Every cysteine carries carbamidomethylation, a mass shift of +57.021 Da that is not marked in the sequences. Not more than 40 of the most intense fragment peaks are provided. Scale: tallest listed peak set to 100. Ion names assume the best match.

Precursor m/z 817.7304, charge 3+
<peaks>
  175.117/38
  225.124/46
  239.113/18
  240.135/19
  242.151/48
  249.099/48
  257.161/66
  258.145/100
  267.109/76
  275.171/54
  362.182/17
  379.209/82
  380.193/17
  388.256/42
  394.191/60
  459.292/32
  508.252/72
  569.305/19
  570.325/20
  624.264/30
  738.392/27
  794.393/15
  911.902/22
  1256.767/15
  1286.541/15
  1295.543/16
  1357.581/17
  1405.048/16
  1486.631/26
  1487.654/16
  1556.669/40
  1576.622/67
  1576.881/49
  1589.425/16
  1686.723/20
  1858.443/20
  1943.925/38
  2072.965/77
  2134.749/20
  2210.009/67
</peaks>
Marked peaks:
y2: 275.171
y3: 388.256
y4: 459.292
y17: 1943.925
y18: 2072.965
b2: 242.151
b3: 379.209
b4: 508.252
y2-H2O: 257.161
y2-NH3: 258.145
y5-NH3: 570.325
b2-NH3: 225.124
b3-NH3: 362.182
internal-HE-CO: 239.113
internal-HE-H2O: 249.099
internal-HE: 267.109
internal-HEI: 380.193
Suggested sequence: IQHEIEDAEERADQAEQALQK - 90%
Elemental formula: C101H163N31O40; Precursor error: +0.8 ppm; Intensity explained: 57%; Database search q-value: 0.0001; Precursor neutral mass: 2450.169 Da; Order not shown by the fragments: I1-Q2, I5-Q17, Q20-K21

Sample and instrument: The specimen is from Schistosoma mansoni. Conditions of this sample: material: esophageal fragment; time: adult, 45 days after mouse infection. Protease used: trypsin.